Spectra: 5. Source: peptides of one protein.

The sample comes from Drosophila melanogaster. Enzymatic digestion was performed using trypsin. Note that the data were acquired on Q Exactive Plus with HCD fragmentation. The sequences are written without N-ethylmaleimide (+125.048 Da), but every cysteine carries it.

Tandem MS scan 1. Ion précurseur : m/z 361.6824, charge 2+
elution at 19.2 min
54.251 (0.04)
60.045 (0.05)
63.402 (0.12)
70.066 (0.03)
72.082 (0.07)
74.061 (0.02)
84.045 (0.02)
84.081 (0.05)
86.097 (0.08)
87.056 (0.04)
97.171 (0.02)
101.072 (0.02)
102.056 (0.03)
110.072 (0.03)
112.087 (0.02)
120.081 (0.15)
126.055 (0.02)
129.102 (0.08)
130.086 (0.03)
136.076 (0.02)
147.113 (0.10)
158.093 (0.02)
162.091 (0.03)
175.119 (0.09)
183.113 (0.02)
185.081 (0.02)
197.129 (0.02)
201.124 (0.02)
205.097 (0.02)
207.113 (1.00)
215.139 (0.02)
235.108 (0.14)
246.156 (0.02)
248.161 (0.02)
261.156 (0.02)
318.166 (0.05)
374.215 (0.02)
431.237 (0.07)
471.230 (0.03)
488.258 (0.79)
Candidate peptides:
1. SFGGAQR [confident, 99%]
Peak identities: y1 = 175.119, y3 = 374.215, y4 = 431.237, y5 = 488.258, y6^2 = 318.166, b2 = 235.108, y1-17 = 158.093, y5-17 = 471.230, a1 = 60.045, a2 = 207.113, int(FG) = 205.097, immonium Q-17 = 84.045, immonium Q = 101.072, immonium R-17 = 112.087, immonium F = 120.081

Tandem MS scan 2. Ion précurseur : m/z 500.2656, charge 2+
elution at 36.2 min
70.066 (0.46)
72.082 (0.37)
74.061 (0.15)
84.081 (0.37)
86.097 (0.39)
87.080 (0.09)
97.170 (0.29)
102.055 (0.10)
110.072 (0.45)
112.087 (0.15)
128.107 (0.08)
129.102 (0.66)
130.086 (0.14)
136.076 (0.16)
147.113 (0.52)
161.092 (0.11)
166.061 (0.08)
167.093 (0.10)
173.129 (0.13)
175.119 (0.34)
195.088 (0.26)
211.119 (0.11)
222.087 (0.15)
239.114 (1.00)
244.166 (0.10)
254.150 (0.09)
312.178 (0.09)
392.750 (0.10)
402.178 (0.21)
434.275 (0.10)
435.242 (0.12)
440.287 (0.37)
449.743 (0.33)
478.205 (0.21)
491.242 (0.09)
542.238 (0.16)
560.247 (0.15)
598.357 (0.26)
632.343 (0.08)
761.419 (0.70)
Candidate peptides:
1. THYSAPPVK [confident, 99%]
Peak identities: y1 = 147.113, y4 = 440.287, y6 = 598.357, y7 = 761.419, y8^2 = 449.743, b2 = 239.114, b3 = 402.178, b5 = 560.247, y1-18 = 129.102, y1-17 = 130.086, b5-18 = 542.238, a1 = 74.061, a2 = 211.119, immonium P = 70.066, immonium V = 72.082, immonium K-17 = 84.081, immonium H = 110.072, immonium Y = 136.076

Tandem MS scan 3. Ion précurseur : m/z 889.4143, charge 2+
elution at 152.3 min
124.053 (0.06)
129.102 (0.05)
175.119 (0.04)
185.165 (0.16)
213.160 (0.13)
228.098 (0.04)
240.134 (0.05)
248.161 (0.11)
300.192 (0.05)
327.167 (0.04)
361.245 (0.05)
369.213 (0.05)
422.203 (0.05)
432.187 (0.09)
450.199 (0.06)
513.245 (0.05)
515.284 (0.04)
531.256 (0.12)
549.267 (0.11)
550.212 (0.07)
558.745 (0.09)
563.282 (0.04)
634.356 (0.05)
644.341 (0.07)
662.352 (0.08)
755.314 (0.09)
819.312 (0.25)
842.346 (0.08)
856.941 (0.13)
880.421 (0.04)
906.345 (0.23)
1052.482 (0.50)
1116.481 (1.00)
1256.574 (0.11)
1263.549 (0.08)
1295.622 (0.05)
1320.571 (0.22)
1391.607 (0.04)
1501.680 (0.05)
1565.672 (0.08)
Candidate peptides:
1. VISSAGFPISPGDCM(+15.99)R [confident, 99%]
Peak identities: y1 = 175.119, y3 = 550.212, y6 = 819.312, y7 = 906.345, y9 = 1116.481, y9^2 = 558.745, y10 = 1263.549, y11 = 1320.571, y12 = 1391.607, y14 = 1565.672, b2 = 213.160, b3 = 300.192, b6 = 515.284, b7 = 662.352, y6-64 = 755.314, y7-64 = 842.346, y9-64 = 1052.482, y11-64 = 1256.574, y14-64 = 1501.680, b4-18 = 369.213, b7-18 = 644.341, a2 = 185.165, a7 = 634.356

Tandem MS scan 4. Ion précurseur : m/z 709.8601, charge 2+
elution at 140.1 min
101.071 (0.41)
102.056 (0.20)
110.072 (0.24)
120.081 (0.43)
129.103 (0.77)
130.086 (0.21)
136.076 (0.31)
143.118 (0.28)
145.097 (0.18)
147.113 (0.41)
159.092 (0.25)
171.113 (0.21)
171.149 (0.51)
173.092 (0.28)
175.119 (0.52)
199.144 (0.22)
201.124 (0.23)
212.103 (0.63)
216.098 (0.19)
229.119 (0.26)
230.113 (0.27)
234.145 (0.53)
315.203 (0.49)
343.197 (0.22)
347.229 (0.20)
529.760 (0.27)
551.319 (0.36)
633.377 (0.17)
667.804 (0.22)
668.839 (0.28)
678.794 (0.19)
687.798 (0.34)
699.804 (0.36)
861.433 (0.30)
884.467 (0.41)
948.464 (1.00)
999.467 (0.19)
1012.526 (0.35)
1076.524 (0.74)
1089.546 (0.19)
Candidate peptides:
1. ATGLQSCVM(+15.99)VIR [confident, 99%]
Peak identities: y1 = 175.119, y5 = 633.377, y6 = 861.433, y7 = 948.464, y8 = 1076.524, b2 = 173.092, b3 = 230.113, b4 = 343.197, y7-64 = 884.467, y8-64 = 1012.526, y8-18^2 = 529.760, b3-18 = 212.103, a2 = 145.097, a4 = 315.203, immonium Q = 101.071

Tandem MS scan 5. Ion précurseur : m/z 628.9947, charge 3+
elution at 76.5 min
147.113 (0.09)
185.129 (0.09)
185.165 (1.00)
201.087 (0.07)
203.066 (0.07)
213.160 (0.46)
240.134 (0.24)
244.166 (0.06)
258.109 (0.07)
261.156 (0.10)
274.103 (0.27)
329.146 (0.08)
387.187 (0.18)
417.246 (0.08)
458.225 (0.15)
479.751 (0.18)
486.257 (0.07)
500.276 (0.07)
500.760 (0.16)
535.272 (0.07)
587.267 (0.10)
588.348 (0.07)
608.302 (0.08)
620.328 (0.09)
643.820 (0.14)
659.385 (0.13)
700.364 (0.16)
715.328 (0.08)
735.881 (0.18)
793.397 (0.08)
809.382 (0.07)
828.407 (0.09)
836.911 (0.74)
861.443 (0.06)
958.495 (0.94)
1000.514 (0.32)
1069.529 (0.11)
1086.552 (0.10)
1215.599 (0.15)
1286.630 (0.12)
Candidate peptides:
1. LVSDALAEQPSDAGAANKK [confident, 99%]
Peak identities: y1 = 147.113, y6 = 588.348, y7 = 659.385, y9 = 861.443, y10 = 958.495, y10^2 = 479.751, y11 = 1086.552, y12 = 1215.599, y12^2 = 608.302, y13 = 1286.630, y13^2 = 643.820, y14^2 = 700.364, y15^2 = 735.881, y16^2 = 793.397, y17^2 = 836.911, b2 = 213.160, b5 = 486.257, y11-17 = 1069.529, y11-17^2 = 535.272, a2 = 185.165, int(AL) = 185.129, int(AE) = 201.087, int(SD) = 203.066, int(EQ) = 258.109, int(SDA) = 274.103, int(AEQ) = 329.146, int(SDAL) = 387.187

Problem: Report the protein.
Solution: Zinc-finger protein at 72D, isoform B (Zn72D, Q86BI3).

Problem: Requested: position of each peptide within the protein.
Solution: THYSAPPVK (106-114), SFGGAQR (460-466), LVSDALAEQPSDAGAANKK (527-545), ATGLQSCVMVIR (708-719), VISSAGFPISPGDCMR (746-761).

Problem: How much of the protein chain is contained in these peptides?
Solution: Covered: 63 of 884 residues = 7%.